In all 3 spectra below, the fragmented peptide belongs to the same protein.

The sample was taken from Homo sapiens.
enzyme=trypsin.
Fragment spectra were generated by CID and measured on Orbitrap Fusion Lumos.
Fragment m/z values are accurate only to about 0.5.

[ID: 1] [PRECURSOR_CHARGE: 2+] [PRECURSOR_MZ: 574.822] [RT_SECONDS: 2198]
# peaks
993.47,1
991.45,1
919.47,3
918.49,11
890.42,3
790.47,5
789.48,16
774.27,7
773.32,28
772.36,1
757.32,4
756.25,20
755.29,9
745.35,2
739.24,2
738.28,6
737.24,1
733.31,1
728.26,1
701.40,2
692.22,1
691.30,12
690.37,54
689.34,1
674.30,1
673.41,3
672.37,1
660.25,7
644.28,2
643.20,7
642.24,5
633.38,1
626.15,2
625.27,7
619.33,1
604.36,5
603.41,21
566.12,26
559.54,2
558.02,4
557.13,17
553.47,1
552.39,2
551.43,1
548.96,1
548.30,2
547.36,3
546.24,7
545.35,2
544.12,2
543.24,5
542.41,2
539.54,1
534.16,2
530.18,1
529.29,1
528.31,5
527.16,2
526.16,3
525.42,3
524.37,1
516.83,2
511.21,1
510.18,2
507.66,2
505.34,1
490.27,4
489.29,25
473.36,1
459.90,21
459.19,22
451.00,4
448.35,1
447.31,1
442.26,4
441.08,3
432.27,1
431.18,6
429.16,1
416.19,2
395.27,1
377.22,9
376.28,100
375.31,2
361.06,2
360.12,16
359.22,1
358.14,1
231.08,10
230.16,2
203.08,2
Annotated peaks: y1 +K[TMT6plex] 376.28; y2 +L 489.29; y3 +N 603.41; y4 +S 690.37; y5 +V 789.48; y6 +E 918.49; y6^2+ 459.90; b2 +TE 231.08; b3 +E 360.12; b4 +V 459.19; b5 +S 546.24; b6 +N 660.25; b7 +L 773.32; y4-NH3 673.41; b4-H2O 441.08; b5-H2O 528.31; b6-H2O 642.24; b6-NH3 643.20; b7-H2O 755.29; b7-NH3 756.25; a2 203.08; a4 431.18; a7 745.35; precursor-H2O^2+ 566.12; b3 iso1 361.06; y1 iso1 377.22; y2 iso1 490.27; b5-H2O iso1 529.29; b5 iso1 547.36; y3 iso1 604.36; b6-NH3 iso1 644.28; y4-NH3 iso1 674.30; y4 iso1 691.30; b7-NH3 iso1 757.32; b7 iso1 774.27; y5 iso1 790.47; y6 iso1 919.47
Peptide: TEEVSNLK[TMT6plex] (99%)

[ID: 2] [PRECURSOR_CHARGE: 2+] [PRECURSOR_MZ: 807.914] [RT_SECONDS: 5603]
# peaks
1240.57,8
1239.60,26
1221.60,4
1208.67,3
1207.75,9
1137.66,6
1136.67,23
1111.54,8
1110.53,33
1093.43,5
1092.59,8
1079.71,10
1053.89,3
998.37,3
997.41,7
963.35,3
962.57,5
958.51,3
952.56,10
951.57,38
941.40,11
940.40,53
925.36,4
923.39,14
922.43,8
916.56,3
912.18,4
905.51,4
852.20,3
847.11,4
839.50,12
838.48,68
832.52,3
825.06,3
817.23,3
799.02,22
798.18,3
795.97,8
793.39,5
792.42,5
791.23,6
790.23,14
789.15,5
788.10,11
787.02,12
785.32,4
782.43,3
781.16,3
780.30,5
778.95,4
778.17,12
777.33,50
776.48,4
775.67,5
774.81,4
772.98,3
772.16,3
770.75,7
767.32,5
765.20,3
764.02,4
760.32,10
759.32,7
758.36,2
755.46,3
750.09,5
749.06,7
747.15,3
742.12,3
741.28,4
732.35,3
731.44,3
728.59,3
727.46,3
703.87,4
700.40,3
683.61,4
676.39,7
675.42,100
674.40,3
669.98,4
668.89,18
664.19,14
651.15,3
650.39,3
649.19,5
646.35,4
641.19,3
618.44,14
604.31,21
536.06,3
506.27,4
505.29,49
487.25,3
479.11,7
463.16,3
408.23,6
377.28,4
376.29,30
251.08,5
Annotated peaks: y1 +K[TMT6plex] 376.29; y2 +E 505.29; y3 +L 618.44; y4 +G 675.42; y5 +Y 838.48; y6 +L 951.57; y7 +Q 1079.71; y8 +G 1136.67; y9 +A 1207.75; y9^2+ 604.31; y10^2+ +E 668.89; b3 +DYE 408.23; b4 +A 479.11; b6 +GQ 664.19; b7 +L 777.33; b8 +Y 940.40; b9 +G 997.41; b10 +L 1110.53; b11 +E 1239.60; b7-H2O 759.32; b7-NH3 760.32; b8-H2O 922.43; b8-NH3 923.39; b10-H2O 1092.59; b11-H2O 1221.60; a2 251.08; precursor-H2O^2+ 799.02; y1 iso1 377.28; y2 iso1 506.27; y4 iso1 676.39; b7 iso1 778.17; y5 iso1 839.50; b8 iso1 941.40; y6 iso1 952.56; b9 iso1 998.37; b10 iso1 1111.54; y8 iso1 1137.66; y9 iso1 1208.67; b11 iso1 1240.57
Peptide: DYEAGQLYGLEK[TMT6plex] (99%)

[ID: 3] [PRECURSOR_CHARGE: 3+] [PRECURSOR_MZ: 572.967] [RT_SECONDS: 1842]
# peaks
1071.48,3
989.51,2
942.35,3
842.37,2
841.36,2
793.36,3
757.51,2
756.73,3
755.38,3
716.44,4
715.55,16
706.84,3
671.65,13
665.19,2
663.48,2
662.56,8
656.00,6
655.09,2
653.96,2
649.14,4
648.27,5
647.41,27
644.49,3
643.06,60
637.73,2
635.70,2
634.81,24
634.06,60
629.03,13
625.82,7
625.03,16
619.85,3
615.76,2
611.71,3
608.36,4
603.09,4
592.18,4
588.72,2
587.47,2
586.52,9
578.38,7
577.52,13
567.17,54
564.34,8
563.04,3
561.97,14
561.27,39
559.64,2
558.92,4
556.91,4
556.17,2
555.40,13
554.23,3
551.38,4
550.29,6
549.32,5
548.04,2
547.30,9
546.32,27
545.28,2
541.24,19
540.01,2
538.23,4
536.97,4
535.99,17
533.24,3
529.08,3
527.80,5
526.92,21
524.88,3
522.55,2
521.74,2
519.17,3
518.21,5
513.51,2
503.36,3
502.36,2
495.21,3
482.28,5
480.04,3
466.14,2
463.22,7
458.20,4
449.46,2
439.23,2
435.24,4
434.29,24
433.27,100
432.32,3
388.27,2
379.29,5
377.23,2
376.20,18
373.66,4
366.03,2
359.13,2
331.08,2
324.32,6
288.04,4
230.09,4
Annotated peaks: y1 +K[TMT6plex] 376.20; y2 +G 433.27; y3 +L 546.32; y4 +T 647.41; y11^2+ 715.55; b2 +WT 288.04; b7 841.36; b8 +T 942.35; b9^2+ +Q 535.99; b10^2+ +T 586.52; b11^2+ +L 643.06; b9-H2O^2+ 526.92; b10-H2O^2+ 577.52; b11-H2O^2+ 634.06; b12^2+ or y10^2+ 671.65; precursor-H2O^3+ 567.17; y1 iso1 377.23; y2 iso1 434.29; y3 iso1 547.30; y4 iso1 648.27
Peptide: WTSQHSNTQTLGK[TMT6plex] (98%)

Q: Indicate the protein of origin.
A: La-related protein 1 (LARP1, Q6PKG0).

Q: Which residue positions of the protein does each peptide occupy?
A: TEEVSNLK (532-539), DYEAGQLYGLEK (981-992), WTSQHSNTQTLGK (1084-1096).

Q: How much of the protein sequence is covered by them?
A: Coverage by residue: 33 of 1096 (3%).